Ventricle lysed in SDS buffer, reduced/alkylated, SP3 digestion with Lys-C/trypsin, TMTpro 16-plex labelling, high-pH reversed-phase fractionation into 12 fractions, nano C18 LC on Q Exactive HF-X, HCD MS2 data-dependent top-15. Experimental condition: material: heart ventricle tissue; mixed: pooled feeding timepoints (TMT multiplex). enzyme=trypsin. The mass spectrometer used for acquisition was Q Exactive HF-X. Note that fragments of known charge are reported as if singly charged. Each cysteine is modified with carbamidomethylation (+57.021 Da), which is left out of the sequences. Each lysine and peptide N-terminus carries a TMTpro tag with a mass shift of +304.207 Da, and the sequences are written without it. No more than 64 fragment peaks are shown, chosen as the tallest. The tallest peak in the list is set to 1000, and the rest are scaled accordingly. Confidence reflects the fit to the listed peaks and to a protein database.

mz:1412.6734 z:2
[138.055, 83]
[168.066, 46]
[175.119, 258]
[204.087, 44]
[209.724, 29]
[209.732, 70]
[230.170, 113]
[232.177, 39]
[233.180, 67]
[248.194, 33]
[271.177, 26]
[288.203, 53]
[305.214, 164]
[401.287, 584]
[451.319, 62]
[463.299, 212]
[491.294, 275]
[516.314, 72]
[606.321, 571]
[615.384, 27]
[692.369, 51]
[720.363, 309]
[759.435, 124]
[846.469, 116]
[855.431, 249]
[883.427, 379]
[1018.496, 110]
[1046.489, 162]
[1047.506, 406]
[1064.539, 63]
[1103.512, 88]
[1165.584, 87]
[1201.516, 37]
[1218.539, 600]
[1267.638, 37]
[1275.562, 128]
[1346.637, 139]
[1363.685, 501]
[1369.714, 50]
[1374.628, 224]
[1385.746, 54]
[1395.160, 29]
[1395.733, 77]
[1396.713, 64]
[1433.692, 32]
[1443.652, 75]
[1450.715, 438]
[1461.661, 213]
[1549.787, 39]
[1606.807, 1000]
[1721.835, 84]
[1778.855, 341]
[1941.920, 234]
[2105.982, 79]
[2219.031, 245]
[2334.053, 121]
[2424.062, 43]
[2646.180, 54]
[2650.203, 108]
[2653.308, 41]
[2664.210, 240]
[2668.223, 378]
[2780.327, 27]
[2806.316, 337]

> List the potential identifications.
WDNYYGDGVSPTTW[+31.9898]SGSVDILR - 0.90

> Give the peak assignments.
175.119 is y1 | 288.203 is y2 | 401.287 is y3 | 516.314 is y4 | 615.384 is y5 | 759.435 is y7 | 846.469 is y8 | 1064.539 is y9 | 1165.584 is y10 | 1363.685 is y12 | 1450.715 is y13 | 1549.787 is y14 | 1606.807 is y15 | 1721.835 is y16 | 1778.855 is y17 | 1941.920 is y18 | 2219.031 is y20 | 2334.053 is y21 | 491.294 is b1 | 606.321 is b2 | 720.363 is b3 | 883.427 is b4 | 1046.489 is b5 | 1103.512 is b6 | 1218.539 is b7 | 1275.562 is b8 | 1374.628 is b9 | 1461.661 is b10 | 2424.062 is b19 | 271.177 is y2-NH3 | 1047.506 is y9-NH3 | 1433.692 is y13-NH3 | 1201.516 is b7-NH3 | 1443.652 is b10-H2O | 463.299 is a1 | 692.369 is a3 | 855.431 is a4 | 1018.496 is a5 | 1346.637 is a9 | 305.214 is whole tag

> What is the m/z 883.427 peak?
It is b4 at m/z 883.427: the first 4 residues (WDNY), charge 1+.